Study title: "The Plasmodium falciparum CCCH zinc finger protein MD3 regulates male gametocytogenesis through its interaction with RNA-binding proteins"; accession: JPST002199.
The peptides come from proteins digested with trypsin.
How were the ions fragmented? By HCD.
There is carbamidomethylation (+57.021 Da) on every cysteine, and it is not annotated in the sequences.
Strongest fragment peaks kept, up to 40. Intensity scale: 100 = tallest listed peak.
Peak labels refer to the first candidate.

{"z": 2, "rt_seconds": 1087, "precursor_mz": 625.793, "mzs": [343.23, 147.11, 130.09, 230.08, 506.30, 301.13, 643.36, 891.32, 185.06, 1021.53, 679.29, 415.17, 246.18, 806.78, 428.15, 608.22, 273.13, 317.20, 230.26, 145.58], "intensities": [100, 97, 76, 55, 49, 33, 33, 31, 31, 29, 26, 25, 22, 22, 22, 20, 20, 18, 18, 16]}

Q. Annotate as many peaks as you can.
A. 147.11 = y(1), 246.18 = y(2), 343.23 = y(3), 506.30 = y(4), 643.36 = y(5), 1021.53 = y(8), 230.08 = b(2), 608.22 = b(5), 130.09 = y(1)-NH3, 428.15 = b(4)-NH3, 891.32 = b(7)-NH3, 273.13 = internal-YH-CO, 301.13 = internal-YH, 415.17 = internal-NYH

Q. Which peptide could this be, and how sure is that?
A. DNTNYHYPVK - 99%